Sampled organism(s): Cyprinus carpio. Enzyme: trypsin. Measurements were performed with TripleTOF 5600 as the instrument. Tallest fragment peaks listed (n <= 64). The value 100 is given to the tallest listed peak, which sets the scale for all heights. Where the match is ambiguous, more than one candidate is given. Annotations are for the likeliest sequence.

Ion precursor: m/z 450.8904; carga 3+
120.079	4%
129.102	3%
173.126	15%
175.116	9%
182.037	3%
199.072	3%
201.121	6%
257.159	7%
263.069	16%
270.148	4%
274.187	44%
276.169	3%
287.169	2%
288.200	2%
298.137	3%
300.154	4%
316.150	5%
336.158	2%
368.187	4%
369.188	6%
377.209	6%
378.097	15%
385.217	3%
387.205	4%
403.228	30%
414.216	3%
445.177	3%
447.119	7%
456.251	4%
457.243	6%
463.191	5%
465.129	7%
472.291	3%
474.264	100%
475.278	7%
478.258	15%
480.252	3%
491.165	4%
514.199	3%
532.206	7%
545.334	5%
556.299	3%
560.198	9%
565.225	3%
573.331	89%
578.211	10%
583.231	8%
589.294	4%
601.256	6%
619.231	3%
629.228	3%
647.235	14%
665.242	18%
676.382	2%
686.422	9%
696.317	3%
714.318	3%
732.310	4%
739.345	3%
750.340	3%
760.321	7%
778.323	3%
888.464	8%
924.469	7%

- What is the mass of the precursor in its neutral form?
  Applying (m/z − 1.00728) × 3 yields 1349.649 Da.

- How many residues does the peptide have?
  It contains 12 residues.

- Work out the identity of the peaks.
  175.12  y1
274.19  y2
403.23  y3
474.26  y4
573.33  y5
287.17  y5++
686.42  y6
888.46  y8
201.12  b2
316.15  b3
463.19  b4
578.21  b5
665.24  b6
778.32  b7
257.16  y2-NH3
385.22  y3-H2O
456.25  y4-H2O
457.24  y4-NH3
556.30  y5-NH3
298.14  b3-H2O
445.18  b4-H2O
560.20  b5-H2O
647.24  b6-H2O
760.32  b7-H2O
173.13  a2
263.07  int DM[+15.9949]
300.15  int VAE
378.10  int DM[+15.9949]D
465.13  int DM[+15.9949]DS

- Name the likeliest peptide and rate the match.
  SLDM[+15.9949]DSIVAEVR (prob. 99%)

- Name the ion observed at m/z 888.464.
  Peak at m/z 888.464, assigned y8: the last 8 residues (DSIVAEVR), charge 1+.

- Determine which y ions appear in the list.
  y1, y2, y3, y4, y5, y6 and y8.